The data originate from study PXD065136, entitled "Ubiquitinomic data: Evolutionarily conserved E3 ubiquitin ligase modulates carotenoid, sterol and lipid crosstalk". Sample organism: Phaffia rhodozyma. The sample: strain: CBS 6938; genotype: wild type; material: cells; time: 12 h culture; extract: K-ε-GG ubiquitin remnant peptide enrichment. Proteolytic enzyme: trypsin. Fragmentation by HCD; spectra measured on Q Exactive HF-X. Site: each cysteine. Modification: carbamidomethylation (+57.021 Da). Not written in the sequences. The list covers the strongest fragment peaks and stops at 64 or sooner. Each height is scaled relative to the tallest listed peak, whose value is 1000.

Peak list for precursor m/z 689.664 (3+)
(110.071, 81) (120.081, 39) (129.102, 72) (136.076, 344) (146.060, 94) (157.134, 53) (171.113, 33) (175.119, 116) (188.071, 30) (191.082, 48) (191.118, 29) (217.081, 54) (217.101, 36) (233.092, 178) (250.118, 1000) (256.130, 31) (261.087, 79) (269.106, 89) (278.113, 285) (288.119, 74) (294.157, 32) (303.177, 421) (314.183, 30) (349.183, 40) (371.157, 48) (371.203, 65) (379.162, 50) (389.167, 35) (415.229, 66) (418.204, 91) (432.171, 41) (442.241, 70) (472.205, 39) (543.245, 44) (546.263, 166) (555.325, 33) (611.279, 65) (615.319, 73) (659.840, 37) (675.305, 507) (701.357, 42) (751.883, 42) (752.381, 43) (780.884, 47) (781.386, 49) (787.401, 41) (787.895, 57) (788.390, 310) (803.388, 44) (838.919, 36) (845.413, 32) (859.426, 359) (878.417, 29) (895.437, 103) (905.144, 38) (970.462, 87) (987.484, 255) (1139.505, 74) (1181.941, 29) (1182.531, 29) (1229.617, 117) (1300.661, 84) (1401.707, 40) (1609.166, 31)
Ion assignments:
m/z 175.119: y1 +R
m/z 303.177: y2 +Q
m/z 418.204: y3 +D
m/z 546.263: y4 +Q
m/z 675.305: y5 +E
m/z 788.390: y6 +I
m/z 859.426: y7 +A
m/z 987.484: y8 +Q
m/z 1229.617: y9 +K[+114.0429]
m/z 615.319: y9 2+
m/z 1300.661: y10 +A
m/z 1401.707: y11 +T
m/z 701.357: y11 2+
m/z 751.883: y12 2+ +T
m/z 787.401: y13 2+ +A
m/z 895.437: y15 2+ +TD
m/z 278.113: b2 +NY
m/z 379.162: b3 +T
m/z 970.462: y8-NH3
m/z 261.087: b2-NH3
m/z 250.118: a2
m/z 217.081: int TD
m/z 288.119: int TDA
m/z 314.183: int AK[+114.0429]
m/z 371.203: int K[+114.0429]Q
m/z 389.167: int TDAT
m/z 415.229: int TAK[+114.0429]
m/z 442.241: int AK[+114.0429]Q
m/z 555.325: int K[+114.0429]QAI
m/z 136.076: imm(Y)
m/z 752.381: y12 2+ iso1
Top candidate: NYTDATTAK[+114.0429]QAIEQDQR
How sure: secure
PTMs: a diglycine remnant of ubiquitin on K9; Calculated monoisotopic mass: 2065.9665 Da; Intensity explained: 75%; Cleavages seen: 15 of 16; From protein: Oxysterol-binding protein (A0A0F7SJ57); Position in protein: 418-434; Species: Phaffia rhodozyma; Precursor neutral mass: 2065.970 Da; Order not fixed by the main ion series: N1-Y2